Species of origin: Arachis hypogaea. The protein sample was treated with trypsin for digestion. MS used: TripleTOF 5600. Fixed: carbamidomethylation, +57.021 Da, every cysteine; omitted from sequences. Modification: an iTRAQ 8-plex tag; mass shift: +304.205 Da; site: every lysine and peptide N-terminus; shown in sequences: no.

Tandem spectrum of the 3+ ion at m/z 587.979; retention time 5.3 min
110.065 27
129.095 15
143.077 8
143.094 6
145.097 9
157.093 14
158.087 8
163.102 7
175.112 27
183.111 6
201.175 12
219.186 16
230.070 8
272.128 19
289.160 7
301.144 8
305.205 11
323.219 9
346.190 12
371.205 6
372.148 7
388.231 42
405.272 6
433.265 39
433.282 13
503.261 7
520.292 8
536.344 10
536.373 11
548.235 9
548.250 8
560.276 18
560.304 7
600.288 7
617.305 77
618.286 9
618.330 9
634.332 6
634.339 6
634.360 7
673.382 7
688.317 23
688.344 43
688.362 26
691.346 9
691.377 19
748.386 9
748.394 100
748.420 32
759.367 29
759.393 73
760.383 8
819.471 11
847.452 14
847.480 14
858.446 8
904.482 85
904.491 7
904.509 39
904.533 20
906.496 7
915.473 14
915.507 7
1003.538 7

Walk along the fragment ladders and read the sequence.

The precursor m/z of 587.979 at charge 3+ translates to a neutral mass of 1760.915 Da.

The y ladder begins at 19.018 (water plus a proton) and is read from the C-terminus:
y2 289.160: +270.142 = possibly N + R (order not shown)
y3 388.231: +99.071 = V
y4 503.261: +115.030 = D
y5 560.276: +57.015 = G
y6 617.305: +57.029 = G
y7 688.344: +71.039 = A
y8 759.367: +71.023 = A
y9 858.446: +99.079 = V
y10 915.473: +57.027 = G
End of the y ladder to MH+: 846.45 = an unresolved gap

Start at 1.007 (a proton) and follow the b series from the N-terminus:
b1 433.265: +432.258 = Q with the terminal +304.21
b? 634.339: +201.074 = possibly N + S (order not shown)
b? 691.377: +57.038 = G
b? 748.386: +57.009 = G
b? 847.452: +99.066 = V
b? 904.482: +57.030 = G
b? 1003.538: +99.056 = V

That gives Q<201.074>GGVGVAAGGDV<270.142>; these steps do not settle the rest.

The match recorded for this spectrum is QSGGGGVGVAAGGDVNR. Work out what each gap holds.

Gap 201.074 -> SGG (201.075)
Gap 270.142 -> NR (270.144)
Its calculated mass is 1760.907 Da, and the precursor gives 1760.915.

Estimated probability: 99%
Interpreted peaks: 272.13 [y5-17^2] | 289.16 [y2] | 371.21 [y3-17] | 388.23 [y3] | 405.27 [a1] | 433.27 [b1] | 503.26 [y4] | 560.28 [y5] | 560.30 [b3-17] | 617.31 [y6] | 634.34 [b4] | 688.34 [y7] | 691.38 [b5] | 748.39 [b6] | 759.37 [y8] | 847.45 [b7] | 858.45 [y9] | 904.48 [b8] | 915.47 [y10] | 1003.54 [b9]